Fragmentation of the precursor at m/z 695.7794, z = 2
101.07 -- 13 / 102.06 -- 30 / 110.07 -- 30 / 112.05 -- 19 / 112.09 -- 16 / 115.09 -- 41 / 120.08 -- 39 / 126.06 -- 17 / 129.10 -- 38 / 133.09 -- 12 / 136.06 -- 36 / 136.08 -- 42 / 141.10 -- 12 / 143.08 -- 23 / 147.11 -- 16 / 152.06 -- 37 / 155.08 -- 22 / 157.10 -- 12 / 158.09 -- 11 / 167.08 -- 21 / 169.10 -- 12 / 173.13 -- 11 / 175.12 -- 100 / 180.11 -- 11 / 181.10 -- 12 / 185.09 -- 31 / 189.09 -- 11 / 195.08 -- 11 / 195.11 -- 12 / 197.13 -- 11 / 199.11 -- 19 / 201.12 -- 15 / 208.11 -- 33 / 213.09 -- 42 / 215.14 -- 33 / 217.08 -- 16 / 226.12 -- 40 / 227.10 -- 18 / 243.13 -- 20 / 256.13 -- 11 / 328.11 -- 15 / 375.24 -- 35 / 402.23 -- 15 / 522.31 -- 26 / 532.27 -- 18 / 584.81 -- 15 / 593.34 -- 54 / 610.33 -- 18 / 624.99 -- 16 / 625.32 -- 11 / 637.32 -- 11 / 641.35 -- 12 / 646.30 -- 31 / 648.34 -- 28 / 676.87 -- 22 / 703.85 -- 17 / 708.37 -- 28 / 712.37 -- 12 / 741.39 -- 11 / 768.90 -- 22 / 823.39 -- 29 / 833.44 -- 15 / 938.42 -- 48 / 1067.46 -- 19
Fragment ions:
ion	m/z
y1	175.12
y5	593.34
y8	938.42
a2	115.09
b3-H3PO4	226.12
imm F	120.08
y3	375.24
imm E	102.06
y7	823.39
y6	708.37
y4	522.31
b2	143.08
y9	1067.46
imm R-NH3	112.09
y1-NH3	158.09
ID: AAT[+79.9663]EDDDAFSIR (confidence 0.99)
Elemental formula: C54H84N15O26P
Calculated mass: 1389.5450 Da
Share of listed intensity explained: 36%
Bond coverage: 9 of 11
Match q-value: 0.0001
Protein's organism: Neurospora crassa
Residues the ladder does not order: S10-I11

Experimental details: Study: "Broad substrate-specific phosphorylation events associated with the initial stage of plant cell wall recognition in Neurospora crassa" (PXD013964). The sample was sourced from Neurospora crassa. Protein digestion was performed with trypsin. For these measurements the instrument was Q Exactive.